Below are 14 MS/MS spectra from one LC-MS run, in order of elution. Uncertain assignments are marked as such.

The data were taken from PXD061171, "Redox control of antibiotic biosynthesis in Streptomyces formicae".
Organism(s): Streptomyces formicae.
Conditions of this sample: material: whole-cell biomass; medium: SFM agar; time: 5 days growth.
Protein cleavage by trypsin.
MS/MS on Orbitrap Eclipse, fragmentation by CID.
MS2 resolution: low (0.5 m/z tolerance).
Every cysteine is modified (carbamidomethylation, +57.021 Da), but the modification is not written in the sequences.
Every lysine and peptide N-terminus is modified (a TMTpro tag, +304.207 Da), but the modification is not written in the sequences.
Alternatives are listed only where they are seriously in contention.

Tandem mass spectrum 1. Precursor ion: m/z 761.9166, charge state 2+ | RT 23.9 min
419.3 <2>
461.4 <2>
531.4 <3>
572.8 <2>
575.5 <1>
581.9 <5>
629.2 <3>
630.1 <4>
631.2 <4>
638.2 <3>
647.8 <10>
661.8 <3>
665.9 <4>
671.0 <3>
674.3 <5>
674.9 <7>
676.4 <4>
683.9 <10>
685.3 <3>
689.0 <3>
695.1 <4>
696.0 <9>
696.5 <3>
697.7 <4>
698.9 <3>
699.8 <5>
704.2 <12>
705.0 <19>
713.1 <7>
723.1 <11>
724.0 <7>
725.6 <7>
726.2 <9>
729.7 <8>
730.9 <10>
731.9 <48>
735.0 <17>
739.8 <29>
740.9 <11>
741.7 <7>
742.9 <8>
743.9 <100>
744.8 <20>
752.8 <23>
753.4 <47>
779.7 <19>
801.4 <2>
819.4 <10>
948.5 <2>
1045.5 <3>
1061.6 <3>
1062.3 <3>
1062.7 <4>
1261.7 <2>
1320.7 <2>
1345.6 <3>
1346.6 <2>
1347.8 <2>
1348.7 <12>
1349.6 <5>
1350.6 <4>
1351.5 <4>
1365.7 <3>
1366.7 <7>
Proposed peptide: RNEQTQTVSR
Conf.: 0.99
Bonds covered: 6 of 9 | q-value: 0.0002
Peak annotations: 461.4 is b1; 674.3 is y6-NH3; 676.4 is a3; 704.2 is b3; 752.8 is parent-H2O^2; 801.4 is y7-H2O; 819.4 is y7; 948.5 is y8; 1045.5 is y9-NH3; 1061.6 is b6; 1062.7 is y9; 1261.7 is b8; 1348.7 is b9; 1349.6 is b9 13C

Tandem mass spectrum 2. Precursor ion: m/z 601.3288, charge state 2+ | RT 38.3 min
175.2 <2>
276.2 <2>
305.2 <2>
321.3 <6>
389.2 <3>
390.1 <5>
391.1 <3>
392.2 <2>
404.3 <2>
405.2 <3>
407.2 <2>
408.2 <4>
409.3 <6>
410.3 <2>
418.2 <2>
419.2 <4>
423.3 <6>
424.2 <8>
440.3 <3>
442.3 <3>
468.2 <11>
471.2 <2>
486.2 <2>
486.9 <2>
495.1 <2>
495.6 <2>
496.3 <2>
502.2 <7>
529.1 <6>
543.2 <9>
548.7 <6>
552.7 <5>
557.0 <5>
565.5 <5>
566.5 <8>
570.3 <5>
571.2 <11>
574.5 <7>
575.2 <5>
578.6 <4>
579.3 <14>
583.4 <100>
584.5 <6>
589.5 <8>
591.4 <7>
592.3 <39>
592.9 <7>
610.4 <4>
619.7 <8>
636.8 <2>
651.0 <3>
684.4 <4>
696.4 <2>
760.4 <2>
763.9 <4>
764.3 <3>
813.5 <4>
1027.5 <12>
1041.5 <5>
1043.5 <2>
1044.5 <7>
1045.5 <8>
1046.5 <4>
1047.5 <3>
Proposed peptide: HIEEVDR
Conf.: 0.85
Bonds covered: 4 of 6 | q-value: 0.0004
Peak annotations: 175.2 is y1; 389.2 is y3; 442.3 is b1; 592.3 is parent-H2O^2; 684.4 is b3; 760.4 is y6; 813.5 is b4; 1027.5 is b6

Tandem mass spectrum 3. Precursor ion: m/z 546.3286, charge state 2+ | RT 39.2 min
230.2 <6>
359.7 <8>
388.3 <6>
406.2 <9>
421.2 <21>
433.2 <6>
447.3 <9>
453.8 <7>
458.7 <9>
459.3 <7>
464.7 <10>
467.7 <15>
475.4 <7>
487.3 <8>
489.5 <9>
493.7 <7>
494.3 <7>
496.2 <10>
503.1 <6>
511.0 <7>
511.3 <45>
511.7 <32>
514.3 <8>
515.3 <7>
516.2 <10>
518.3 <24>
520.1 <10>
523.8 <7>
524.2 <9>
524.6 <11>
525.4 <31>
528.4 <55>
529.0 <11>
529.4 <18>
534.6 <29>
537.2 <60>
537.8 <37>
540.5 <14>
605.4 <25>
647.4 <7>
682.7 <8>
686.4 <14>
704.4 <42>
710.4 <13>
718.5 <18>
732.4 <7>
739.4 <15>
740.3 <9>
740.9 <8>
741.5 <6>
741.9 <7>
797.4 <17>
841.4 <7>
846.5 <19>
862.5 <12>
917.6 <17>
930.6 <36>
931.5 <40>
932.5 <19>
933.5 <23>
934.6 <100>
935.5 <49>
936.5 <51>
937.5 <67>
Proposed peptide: TAQLQAR
Conf.: 0.90
Bonds covered: 5 of 6 | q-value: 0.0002
Peak annotations: 406.2 is b1; 459.3 is b2-H2O; 487.3 is y4; 537.2 is parent-H2O^2; 605.4 is b3; 686.4 is y6; 718.5 is b4; 846.5 is b5; 917.6 is b6

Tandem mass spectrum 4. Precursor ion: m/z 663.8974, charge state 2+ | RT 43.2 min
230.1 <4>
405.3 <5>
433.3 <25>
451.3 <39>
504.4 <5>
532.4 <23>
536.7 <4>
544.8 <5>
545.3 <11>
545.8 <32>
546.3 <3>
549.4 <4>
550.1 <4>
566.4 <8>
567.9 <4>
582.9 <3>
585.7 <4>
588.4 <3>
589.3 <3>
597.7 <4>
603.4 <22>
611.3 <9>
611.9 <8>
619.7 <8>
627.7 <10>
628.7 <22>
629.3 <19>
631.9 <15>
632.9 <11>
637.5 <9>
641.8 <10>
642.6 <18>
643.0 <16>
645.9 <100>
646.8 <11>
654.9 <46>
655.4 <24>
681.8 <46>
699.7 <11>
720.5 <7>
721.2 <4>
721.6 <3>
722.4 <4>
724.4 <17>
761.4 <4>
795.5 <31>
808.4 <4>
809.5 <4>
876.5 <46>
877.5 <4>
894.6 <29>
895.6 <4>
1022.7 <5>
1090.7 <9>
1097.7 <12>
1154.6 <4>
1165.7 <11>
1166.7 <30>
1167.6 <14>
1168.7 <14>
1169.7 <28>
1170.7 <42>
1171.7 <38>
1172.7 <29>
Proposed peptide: QVAGTDK
Conf.: 0.98
Bonds covered: 5 of 6 | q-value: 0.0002
Peak annotations: 405.3 is a1; 433.3 is b1; 451.3 is y1; 504.4 is a2; 532.4 is b2; 549.4 is y2-NH3; 566.4 is y2; 603.4 is b3; 654.9 is parent-H2O^2; 724.4 is y4; 761.4 is b5; 795.5 is y5; 876.5 is b6; 894.6 is y6; 895.6 is y6 13C

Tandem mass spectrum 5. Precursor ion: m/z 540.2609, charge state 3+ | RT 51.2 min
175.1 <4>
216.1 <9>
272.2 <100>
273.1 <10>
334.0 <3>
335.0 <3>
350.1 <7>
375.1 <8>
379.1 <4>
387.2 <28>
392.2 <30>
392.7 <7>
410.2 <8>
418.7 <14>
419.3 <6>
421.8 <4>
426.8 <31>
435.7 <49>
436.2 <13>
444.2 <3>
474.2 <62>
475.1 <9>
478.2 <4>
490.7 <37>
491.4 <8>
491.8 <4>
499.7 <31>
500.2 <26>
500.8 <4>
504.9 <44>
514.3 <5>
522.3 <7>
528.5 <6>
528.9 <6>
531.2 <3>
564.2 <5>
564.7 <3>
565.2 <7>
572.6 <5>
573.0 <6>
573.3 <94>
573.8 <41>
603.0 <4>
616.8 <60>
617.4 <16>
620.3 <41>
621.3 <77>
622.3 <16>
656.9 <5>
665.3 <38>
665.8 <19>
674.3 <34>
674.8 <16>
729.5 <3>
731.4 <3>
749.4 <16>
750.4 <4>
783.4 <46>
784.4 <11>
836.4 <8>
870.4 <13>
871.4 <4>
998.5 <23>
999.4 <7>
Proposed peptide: DAEYSQFSDPR
Conf.: 0.99
Bonds covered: 8 of 10 | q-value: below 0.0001
Peak annotations: 175.1 is y1; 272.2 is y2; 375.1 is y6^2; 387.2 is y3; 392.2 is a1; 418.7 is y7^2; 426.8 is b5-H2O^2; 435.7 is b5^2; 474.2 is y4; 475.1 is y4 13C; 490.7 is b6-H2O^2; 499.7 is b6^2; 573.3 is b7^2; 616.8 is b8^2; 620.3 is b3; 621.3 is y5; 622.3 is y5 13C; 665.3 is b9-H2O^2; 674.3 is b9^2; 749.4 is y6; 750.4 is y6 13C; 783.4 is b4; 784.4 is b4 13C; 836.4 is y7; 870.4 is b5; 871.4 is b5 13C; 998.5 is b6

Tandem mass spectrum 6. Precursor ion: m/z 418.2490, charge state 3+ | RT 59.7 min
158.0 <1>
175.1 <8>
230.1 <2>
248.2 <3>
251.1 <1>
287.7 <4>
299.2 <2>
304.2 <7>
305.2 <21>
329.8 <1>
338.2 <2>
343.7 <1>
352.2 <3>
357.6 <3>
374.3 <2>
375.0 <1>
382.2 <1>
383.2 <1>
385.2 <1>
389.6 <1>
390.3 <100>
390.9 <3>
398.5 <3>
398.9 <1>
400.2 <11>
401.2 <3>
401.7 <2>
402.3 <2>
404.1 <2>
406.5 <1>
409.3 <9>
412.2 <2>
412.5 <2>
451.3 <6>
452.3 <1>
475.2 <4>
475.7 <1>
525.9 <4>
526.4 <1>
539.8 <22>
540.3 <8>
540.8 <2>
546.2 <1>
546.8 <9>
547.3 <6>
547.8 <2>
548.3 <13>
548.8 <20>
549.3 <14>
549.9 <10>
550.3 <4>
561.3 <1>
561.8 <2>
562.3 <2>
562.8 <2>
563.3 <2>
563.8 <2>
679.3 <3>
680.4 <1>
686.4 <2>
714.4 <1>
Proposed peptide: LREVFER
Conf.: 0.99
Bonds covered: 5 of 6 | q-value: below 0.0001
Peak annotations: 175.1 is y1; 287.7 is b2^2; 304.2 is y2; 352.2 is b3^2; 390.3 is a1; 409.3 is y6-H2O^2; 451.3 is y3; 452.3 is y3 13C; 539.8 is b6^2; 679.3 is y5; 680.4 is y5 13C; 686.4 is b3-NH3

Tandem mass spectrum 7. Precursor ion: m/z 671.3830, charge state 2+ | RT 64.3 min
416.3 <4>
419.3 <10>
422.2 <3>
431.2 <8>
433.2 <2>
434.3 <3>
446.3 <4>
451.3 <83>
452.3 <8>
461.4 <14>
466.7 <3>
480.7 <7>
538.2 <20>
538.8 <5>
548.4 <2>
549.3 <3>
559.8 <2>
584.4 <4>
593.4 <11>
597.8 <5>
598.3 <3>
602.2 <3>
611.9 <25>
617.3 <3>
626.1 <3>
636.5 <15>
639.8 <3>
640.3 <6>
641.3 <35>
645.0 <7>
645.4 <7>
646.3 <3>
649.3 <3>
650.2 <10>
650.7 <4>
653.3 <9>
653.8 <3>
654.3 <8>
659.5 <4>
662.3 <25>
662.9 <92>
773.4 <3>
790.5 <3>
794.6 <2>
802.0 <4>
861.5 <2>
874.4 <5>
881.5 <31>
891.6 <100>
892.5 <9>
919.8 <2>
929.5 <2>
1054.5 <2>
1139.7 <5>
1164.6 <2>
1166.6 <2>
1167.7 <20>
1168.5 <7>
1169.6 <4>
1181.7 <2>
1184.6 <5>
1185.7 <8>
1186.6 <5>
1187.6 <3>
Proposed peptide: RPFADYLR
Conf.: 0.90
Bonds covered: 3 of 7 | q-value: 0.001
Peak annotations: 434.3 is y3-NH3; 451.3 is y3; 452.3 is y3 13C; 461.4 is b1; 548.4 is y4-H2O; 549.3 is y4-NH3; 662.3 is parent-H2O^2; 881.5 is y7; 891.6 is b5; 892.5 is b5 13C; 1139.7 is a7; 1167.7 is b7; 1168.5 is b7 13C

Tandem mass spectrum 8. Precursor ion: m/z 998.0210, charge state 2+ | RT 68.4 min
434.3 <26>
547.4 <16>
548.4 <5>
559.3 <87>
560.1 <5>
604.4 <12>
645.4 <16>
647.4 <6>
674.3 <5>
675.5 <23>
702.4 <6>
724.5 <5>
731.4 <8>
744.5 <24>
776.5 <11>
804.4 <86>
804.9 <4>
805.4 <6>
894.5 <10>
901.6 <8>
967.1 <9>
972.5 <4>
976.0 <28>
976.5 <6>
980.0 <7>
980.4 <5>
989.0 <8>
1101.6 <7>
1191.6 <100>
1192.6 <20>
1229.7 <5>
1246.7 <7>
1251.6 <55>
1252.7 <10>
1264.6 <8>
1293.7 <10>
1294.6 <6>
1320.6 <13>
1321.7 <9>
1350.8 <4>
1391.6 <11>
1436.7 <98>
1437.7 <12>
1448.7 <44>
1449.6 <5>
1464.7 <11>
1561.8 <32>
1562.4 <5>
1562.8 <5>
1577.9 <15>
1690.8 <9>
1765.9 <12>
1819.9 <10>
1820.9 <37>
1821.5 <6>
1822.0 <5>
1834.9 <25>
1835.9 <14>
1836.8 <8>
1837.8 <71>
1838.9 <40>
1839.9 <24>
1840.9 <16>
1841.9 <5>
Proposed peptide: ELGAEPVTYGDGLVDR
Conf.: 0.99
Bonds covered: 11 of 15 | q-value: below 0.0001
Peak annotations: 434.3 is b1; 547.4 is b2; 548.4 is b2 13C; 559.3 is y5; 560.1 is y5 13C; 604.4 is b3; 647.4 is a4; 674.3 is y6; 675.5 is b4; 731.4 is y7; 776.5 is a5; 804.4 is b5; 894.5 is y8; 901.6 is b6; 972.5 is a7; 989.0 is parent-H2O^2; 1101.6 is b8; 1191.6 is y11; 1192.6 is y11 13C; 1246.7 is b9-H2O; 1264.6 is b9; 1293.7 is a10; 1320.6 is y12; 1391.6 is y13; 1436.7 is b11; 1437.7 is b11 13C; 1448.7 is y14; 1449.6 is y14 13C; 1561.8 is y15; 1820.9 is b15

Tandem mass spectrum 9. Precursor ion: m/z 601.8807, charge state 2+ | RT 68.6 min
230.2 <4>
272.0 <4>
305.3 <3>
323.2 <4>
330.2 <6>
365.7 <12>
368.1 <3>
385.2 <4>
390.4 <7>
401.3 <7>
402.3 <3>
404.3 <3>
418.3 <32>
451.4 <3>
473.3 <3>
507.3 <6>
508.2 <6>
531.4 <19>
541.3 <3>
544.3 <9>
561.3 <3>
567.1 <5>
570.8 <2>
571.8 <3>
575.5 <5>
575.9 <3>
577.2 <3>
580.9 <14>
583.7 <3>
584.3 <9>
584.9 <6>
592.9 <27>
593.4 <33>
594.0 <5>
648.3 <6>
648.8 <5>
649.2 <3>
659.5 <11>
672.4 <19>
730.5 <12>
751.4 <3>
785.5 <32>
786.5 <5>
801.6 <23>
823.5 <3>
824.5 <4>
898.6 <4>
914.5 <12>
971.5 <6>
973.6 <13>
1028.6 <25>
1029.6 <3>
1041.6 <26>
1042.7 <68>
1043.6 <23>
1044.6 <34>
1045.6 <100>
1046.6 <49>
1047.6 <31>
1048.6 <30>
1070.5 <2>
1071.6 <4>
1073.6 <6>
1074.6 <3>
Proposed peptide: LIQAALNR
Conf.: 0.99
Bonds covered: 7 of 7 | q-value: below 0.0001
Peak annotations: 272.0 is y2-NH3; 385.2 is y3-NH3; 390.4 is a1; 402.3 is y3; 418.3 is b1; 473.3 is y4; 531.4 is b2; 544.3 is y5; 592.9 is parent-H2O^2; 659.5 is b3; 672.4 is y6; 730.5 is b4; 785.5 is y7; 786.5 is y7 13C; 801.6 is b5; 914.5 is b6; 1028.6 is b7; 1029.6 is b7 13C

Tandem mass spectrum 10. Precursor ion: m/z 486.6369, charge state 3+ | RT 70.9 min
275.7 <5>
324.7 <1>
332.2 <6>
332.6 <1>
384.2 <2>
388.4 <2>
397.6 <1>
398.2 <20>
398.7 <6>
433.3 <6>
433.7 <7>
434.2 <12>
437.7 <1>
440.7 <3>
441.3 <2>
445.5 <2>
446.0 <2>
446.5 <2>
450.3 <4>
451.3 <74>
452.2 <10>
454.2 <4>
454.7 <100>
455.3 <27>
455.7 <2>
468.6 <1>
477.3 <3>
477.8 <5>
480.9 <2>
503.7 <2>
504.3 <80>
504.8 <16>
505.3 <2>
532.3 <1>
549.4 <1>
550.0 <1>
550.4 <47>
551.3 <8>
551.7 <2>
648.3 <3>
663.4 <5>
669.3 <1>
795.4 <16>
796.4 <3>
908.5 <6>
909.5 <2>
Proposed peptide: AGASGFLVK
Conf.: 0.99
Bonds covered: 5 of 8 | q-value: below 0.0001
Peak annotations: 275.7 is y2^2; 332.2 is y3^2; 398.2 is b6^2; 434.2 is y5^2 or y1-NH3; 451.3 is y1; 452.2 is y1 13C; 454.7 is b7^2; 477.8 is y6^2; 504.3 is b3 or b8^2; 550.4 is y2; 551.3 is y2 13C; 648.3 is b5; 663.4 is y3; 795.4 is b6; 796.4 is b6 13C; 908.5 is b7; 909.5 is b7 13C

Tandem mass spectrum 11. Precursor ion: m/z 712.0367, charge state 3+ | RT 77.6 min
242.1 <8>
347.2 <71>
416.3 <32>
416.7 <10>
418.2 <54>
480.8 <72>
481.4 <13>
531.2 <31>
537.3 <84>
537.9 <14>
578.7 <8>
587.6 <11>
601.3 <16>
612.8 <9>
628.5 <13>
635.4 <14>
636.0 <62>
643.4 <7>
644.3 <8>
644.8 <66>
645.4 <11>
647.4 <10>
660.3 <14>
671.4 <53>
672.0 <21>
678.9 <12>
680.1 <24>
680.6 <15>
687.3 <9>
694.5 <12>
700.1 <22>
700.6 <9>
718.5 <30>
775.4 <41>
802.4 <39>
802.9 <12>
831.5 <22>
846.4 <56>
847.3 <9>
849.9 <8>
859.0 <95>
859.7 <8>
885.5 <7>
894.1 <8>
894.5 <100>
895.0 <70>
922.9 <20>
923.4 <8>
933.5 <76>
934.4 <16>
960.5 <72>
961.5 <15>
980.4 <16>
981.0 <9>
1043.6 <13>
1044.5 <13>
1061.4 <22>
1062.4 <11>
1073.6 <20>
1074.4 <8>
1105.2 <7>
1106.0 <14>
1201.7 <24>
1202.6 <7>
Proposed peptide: LNDALELQSADELAGDR
Conf.: 0.99
Bonds covered: 13 of 16 | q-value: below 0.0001
Peak annotations: 347.2 is y3; 418.2 is y4; 531.2 is y5 or y10^2; 601.3 is b8^2; 636.0 is b9-H2O^2; 644.8 is b9^2; 647.4 is b3; 660.3 is y6; 671.4 is b10-H2O^2; 680.6 is b10^2; 718.5 is b4; 775.4 is y7; 831.5 is b5; 846.4 is y8; 847.3 is y8 13C; 849.9 is b13-H2O^2 or y16-H2O^2; 859.0 is y16^2 or b13^2; 885.5 is b14-H2O^2; 894.5 is b14^2; 922.9 is b15^2; 933.5 is y9; 934.4 is y9 13C; 960.5 is b6; 961.5 is b6 13C; 980.4 is b16^2; 1044.5 is y10-NH3; 1061.4 is y10; 1062.4 is y10 13C; 1073.6 is b7; 1074.4 is b7 13C; 1201.7 is b8; 1202.6 is b8 13C

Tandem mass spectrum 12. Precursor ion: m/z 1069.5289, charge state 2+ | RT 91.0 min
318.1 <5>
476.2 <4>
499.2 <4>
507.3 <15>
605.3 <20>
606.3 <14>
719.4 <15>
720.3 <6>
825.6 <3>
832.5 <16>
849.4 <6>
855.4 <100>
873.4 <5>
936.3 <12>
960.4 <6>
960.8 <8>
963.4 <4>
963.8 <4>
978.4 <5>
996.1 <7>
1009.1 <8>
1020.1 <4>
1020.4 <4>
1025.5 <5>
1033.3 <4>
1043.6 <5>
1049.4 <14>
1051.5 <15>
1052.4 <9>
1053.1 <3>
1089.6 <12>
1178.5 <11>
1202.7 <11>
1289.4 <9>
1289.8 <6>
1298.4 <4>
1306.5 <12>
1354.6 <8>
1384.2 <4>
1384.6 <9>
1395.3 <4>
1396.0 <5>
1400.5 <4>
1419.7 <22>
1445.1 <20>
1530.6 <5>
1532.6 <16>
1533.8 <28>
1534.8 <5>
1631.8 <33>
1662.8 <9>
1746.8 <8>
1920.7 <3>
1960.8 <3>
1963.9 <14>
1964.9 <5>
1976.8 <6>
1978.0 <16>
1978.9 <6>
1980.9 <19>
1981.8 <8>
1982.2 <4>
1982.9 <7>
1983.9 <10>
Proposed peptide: SDVLLQELSEDEWDR
Conf.: 0.99
Bonds covered: 13 of 14 | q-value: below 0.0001
Peak annotations: 476.2 is y3; 507.3 is b2; 605.3 is y4; 606.3 is b3; 719.4 is b4; 720.3 is y5; 832.5 is b5; 849.4 is y6; 936.3 is y7; 960.4 is b6; 1049.4 is y8; 1089.6 is b7; 1178.5 is y9; 1202.7 is b8; 1289.4 is y10-NH3; 1289.8 is b9; 1306.5 is y10; 1419.7 is y11; 1532.6 is y12; 1533.8 is b11; 1534.8 is b11 13C; 1631.8 is y13; 1662.8 is b12; 1746.8 is y14; 1963.9 is b14; 1964.9 is b14 13C

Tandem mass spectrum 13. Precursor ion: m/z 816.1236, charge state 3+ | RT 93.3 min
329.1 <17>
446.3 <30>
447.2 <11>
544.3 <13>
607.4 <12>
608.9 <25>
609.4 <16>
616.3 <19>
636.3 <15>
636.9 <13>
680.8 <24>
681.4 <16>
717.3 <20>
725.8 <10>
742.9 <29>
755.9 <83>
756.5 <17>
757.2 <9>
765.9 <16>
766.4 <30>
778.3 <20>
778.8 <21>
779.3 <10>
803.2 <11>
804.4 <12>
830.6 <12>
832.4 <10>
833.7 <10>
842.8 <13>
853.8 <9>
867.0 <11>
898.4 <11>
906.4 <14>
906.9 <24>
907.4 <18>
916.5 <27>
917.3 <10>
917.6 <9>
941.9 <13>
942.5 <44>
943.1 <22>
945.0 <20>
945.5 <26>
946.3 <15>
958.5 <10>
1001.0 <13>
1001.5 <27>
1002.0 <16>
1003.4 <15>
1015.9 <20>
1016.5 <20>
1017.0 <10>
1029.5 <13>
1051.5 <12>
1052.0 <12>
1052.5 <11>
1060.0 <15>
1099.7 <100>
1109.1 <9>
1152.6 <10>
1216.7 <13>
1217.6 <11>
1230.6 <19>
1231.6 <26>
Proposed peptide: IDEVAIAATTQIGDQGLTLGR
Conf.: 0.60
Alternatives: IDEVAIAATTQIGDQGLTIGR (prob. 0.30)
Peak annotations for the first candidate: 446.3 is y4; 447.2 is y4 13C; 616.3 is y6; 680.8 is y13^2; 766.4 is b12^2; 832.4 is b5; 898.4 is y9-H2O; 916.5 is y9; 945.0 is b16^2; 945.5 is b6; 946.3 is b6 13C; 1001.5 is b17^2; 1016.5 is b7; 1029.5 is y10; 1051.5 is b18^2

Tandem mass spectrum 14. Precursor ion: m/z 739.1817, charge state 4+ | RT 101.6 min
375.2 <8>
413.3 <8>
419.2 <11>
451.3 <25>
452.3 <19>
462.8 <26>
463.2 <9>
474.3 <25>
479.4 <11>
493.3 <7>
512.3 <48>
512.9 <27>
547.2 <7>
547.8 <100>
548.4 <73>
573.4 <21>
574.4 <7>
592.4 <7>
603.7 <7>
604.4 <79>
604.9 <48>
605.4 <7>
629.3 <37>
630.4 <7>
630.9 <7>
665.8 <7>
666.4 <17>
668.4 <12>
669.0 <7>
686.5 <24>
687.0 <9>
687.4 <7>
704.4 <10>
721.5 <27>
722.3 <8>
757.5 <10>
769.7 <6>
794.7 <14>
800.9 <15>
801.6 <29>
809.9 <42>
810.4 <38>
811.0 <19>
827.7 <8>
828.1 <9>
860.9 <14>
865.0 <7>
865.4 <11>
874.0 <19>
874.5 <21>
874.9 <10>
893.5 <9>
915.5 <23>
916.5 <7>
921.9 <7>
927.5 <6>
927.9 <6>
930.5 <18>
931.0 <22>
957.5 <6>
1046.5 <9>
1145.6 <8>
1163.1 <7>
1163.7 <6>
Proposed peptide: NPLPVVVALQPVYDTQGTALVVVTR
Conf.: 0.99
Bonds covered: 12 of 24 | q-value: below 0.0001
Peak annotations: 375.2 is y3; 419.2 is b1; 474.3 is y4; 512.3 is b7^2; 547.8 is b8^2; 573.4 is y5; 574.4 is y5 13C; 604.4 is b9^2; 629.3 is b3; 668.4 is y6-H2O or b10^2; 686.5 is y6; 757.5 is y7; 800.9 is y15-H2O^2; 809.9 is y15^2; 865.0 is y16-H2O^2; 874.5 is y16^2; 915.5 is y9; 916.5 is y9 13C; 930.5 is y17^2; 1163.1 is y22^2